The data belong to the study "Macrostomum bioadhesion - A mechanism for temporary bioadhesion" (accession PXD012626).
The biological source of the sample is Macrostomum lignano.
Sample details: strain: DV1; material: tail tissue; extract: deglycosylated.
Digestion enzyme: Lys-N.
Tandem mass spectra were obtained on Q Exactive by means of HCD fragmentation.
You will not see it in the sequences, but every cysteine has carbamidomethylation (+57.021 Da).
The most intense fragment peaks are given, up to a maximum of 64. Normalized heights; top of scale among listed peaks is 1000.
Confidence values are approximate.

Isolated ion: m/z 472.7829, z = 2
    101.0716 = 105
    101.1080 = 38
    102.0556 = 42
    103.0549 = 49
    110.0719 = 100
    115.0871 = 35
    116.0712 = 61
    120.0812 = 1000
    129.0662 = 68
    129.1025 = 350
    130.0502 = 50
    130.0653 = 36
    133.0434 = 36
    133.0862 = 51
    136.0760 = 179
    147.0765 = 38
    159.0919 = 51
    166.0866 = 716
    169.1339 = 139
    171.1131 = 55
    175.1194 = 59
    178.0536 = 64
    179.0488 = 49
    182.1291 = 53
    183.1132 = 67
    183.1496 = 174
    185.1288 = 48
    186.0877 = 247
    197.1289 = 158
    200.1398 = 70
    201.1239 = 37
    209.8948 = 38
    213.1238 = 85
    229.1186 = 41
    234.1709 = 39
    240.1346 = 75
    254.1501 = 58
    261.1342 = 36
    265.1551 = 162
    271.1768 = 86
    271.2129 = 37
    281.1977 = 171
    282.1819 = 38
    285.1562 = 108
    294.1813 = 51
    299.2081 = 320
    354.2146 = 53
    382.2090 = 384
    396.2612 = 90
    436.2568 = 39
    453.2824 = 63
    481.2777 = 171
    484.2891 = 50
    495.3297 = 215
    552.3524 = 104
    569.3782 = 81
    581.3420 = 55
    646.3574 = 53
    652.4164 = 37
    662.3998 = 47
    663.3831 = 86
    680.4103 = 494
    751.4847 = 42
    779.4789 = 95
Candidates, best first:
- KAVPVGQVF: 0.99
PTMs: none | Elemental formula: C45H73N11O11 | Monoisotopic mass: 943.5491 Da | Matched intensity: 69% | Neutral mass: 943.551 Da | Termini: one end was not made by the enzyme
Explained peaks: 101.0716: imm Q; 101.1080: a1; 120.0812: imm F; 166.0866: y1; 169.1339: int(VP-CO); 171.1131: int(AV); 182.1291: b2-H2O; 183.1132: b2-NH3; 186.0877: int(GQ); 197.1289: int(VP); 200.1398: b2; 254.1501: int(PVG); 265.1551: y2; 271.2129: a3; 281.1977: b3-H2O; 282.1819: b3-NH3; 285.1562: int(VGQ); 299.2081: b3; 382.2090: int(PVGQ); 396.2612: b4; 481.2777: int(PVGQV); 495.3297: b5; 552.3524: b6; 646.3574: y6; 652.4164: a7; 662.3998: b7-H2O; 663.3831: b7-NH3; 680.4103: b7; 751.4847: a8; 779.4789: b8